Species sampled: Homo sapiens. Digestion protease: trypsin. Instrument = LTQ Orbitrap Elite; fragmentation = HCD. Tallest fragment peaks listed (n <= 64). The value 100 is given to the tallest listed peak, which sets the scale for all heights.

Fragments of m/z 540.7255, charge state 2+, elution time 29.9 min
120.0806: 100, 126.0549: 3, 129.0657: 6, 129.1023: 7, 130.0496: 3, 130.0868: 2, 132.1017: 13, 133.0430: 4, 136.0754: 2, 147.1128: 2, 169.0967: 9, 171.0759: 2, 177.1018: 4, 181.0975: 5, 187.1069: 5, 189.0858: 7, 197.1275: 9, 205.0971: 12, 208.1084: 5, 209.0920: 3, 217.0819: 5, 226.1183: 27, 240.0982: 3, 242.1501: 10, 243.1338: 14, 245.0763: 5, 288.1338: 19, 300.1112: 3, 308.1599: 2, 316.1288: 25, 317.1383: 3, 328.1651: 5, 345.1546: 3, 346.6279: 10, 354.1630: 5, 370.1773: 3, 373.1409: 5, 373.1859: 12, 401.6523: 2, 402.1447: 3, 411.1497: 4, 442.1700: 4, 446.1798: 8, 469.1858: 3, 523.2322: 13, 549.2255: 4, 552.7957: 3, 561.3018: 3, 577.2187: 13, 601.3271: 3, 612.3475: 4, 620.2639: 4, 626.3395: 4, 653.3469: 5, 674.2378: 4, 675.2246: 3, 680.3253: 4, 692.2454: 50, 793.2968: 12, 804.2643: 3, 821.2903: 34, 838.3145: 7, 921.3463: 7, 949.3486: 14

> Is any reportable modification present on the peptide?
Yes, the peptide is modified: carbamidomethylation on C1.

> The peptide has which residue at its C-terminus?
Leucine or isoleucine, L/I.

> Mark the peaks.
mz,ion
132.10,y1+
317.14,b2+
446.18,b3+
577.22,b4+
692.25,b5+
346.63,b5++
821.29,b6+
411.15,b6++
949.35,b7+
242.15,y2-H2O+
243.13,y2-NH3+
300.11,b2-NH3+
674.24,b5-H2O+
675.22,b5-NH3+
804.26,b6-NH3+
402.14,b6-H2O++
133.04,a1+
549.23,a4+
793.30,a6+

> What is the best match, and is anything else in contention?
C[+57.0215]REMDEQI
Posterior probability: 99%

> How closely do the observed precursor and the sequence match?
Theory gives m/z 540.7261; the error is then -1.0 ppm.